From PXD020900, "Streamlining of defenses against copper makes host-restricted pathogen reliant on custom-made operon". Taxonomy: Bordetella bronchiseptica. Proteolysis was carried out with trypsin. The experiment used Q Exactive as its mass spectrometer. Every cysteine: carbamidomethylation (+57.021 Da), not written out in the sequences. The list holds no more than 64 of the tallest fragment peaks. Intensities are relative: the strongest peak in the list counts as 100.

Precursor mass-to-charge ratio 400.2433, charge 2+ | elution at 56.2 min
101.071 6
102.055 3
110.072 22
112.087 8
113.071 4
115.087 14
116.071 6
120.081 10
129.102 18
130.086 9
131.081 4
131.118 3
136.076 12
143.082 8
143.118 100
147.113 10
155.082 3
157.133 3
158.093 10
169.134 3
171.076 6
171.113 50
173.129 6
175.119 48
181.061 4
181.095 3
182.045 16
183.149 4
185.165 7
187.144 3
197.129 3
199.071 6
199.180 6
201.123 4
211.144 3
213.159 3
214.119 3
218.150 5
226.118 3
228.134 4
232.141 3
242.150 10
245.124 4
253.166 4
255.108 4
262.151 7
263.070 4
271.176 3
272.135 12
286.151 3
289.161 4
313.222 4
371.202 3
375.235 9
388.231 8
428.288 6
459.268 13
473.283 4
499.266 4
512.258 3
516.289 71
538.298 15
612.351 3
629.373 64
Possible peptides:
1) AVLGAVNR (prob. 0.99)
PTMs: none
Formula: C34H62N12O10
Error: +1.1 ppm
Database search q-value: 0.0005
Protein: 2-isopropylmalate synthase (leuA, A0ABR4RF75)
Location: 545-552
Residues whose order the peaks leave open: A1-V2
Assignments: 112.087 imm. R-NH3, 143.118 a2, 158.093 y1-NH3, 171.113 b2, 175.119 y1, 185.165 internal VL-CO, 213.159 internal VL, 214.119 internal VN, 228.134 internal GAV, 242.150 internal LGA, 272.135 y2-NH3, 289.161 y2, 371.202 y3-NH3, 388.231 y3, 459.268 y4, 499.266 y5-NH3, 516.289 y5, 612.351 y6-NH3, 629.373 y6